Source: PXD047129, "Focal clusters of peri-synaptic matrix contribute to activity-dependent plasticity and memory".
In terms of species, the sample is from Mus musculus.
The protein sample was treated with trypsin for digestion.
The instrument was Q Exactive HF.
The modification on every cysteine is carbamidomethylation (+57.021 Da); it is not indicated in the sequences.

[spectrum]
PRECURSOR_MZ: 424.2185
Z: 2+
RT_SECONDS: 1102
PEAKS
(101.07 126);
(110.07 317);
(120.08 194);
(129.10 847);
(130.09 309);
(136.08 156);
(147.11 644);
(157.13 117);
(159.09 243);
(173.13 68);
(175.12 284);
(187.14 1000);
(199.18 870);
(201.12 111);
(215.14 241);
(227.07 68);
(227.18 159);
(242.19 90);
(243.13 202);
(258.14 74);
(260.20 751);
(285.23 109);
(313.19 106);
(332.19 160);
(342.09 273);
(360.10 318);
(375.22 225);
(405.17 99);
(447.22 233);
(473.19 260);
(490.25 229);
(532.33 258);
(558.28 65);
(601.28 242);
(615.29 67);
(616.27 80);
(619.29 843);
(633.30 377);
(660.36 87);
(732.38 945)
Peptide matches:
  TIQENSR, 85%
  anything else, 15%
Modified residues: none; Molecular formula: C33H58N12O14; Theoretical neutral mass: 846.4195 Da; Precursor error: +3.4 ppm; Explained intensity: 17%; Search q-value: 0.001; Taxon: Mus musculus; Neutral mass: 846.422 Da; Order not fixed by the main ion series: T1-I2, Q3-S6
Peak annotations: 175.12 = y1 | 633.30 = y5 | 215.14 = b2 | 615.29 = y5-18 | 616.27 = y5-17 | 187.14 = a2
Likely interfering peptide: ILEDDLK [z=2] - 147.11 = y1 | 227.18 = b2 | 260.20 = y2 | 375.22 = y3 | 490.25 = y4 | 619.29 = y5 | 732.38 = y6